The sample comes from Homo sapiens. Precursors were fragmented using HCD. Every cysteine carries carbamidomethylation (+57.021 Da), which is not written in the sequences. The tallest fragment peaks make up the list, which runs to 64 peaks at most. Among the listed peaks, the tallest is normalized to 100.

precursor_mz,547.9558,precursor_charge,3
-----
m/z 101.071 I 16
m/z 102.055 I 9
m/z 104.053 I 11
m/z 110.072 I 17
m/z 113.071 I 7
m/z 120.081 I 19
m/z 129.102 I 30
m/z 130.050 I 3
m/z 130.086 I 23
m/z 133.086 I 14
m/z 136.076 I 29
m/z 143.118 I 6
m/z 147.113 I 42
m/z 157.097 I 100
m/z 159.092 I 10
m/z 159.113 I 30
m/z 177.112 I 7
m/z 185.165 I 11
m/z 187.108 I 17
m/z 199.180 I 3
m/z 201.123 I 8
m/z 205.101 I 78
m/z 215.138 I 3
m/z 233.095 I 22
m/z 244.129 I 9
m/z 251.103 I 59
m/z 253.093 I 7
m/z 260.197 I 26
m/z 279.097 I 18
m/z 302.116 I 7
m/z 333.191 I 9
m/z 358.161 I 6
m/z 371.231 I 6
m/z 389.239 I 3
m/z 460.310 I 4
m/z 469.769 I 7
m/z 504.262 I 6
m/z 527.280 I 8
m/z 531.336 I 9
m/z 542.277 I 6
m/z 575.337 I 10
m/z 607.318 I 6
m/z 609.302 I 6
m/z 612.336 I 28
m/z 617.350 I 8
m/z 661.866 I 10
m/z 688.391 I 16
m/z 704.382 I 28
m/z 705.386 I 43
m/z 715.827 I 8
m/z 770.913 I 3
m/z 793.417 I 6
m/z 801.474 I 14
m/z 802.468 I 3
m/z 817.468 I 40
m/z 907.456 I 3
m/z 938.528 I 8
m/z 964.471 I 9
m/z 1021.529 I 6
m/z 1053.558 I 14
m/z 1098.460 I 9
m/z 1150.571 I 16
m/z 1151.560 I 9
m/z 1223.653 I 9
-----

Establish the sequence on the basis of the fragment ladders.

The uncharged mass of the precursor at m/z 547.9558 (3+) is 1640.846 Da.

In the y series, reading runs from the C-terminus and begins at water plus a proton (19.018):
y1 147.113: +128.095 = K
y2 260.197: +113.084 = L/I
y3 389.239: +129.042 = E
y4 504.262: +115.023 = D
y5 617.350: +113.088 = L/I
y6 688.391: +71.041 = A
y7 801.474: +113.083 = L/I
y8 938.528: +137.054 = H
y9 1053.558: +115.030 = D
y11 1223.653: +170.095 = maybe A + V, or G + L/I; order not shown
The last y ion falls 418.20 short of MH+, which corresponds to residues not identified by this step

What the steps support is [418.20][170.095]DHLALDELK; they leave the rest open. L = Leu or Ile.

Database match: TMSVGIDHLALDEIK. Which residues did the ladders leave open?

418.20: TMSV, 418.189 by calculation
170.095: GI, 170.106 by calculation
Peptide mass: 1640.844 Da (calculated).

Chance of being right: 99%
Fragment annotation: 102.055 (imm. E), 104.053 (imm. M), 110.072 (imm. H), 129.102 (y1-H2O), 130.086 (y1-NH3), 147.113 (y1), 157.097 (VG internal), 159.113 (SV-CO internal), 187.108 (SV internal), 205.101 (a2), 233.095 (b2), 244.129 (SVG internal), 253.093 (DH internal), 260.197 (y2), 302.116 (b3-H2O), 358.161 (LDE internal), 371.231 (y3-H2O), 389.239 (y3), 469.769 (y8²⁺), 504.262 (y4), 527.280 (y9²⁺), 542.277 (precursor-NH3³⁺), 612.336 (y11²⁺), 617.350 (y5), 661.866 (y12²⁺), 688.391 (y6), 705.386 (y13²⁺), 770.913 (y14²⁺), 801.474 (y7), 938.528 (y8), 1053.558 (y9), 1223.653 (y11)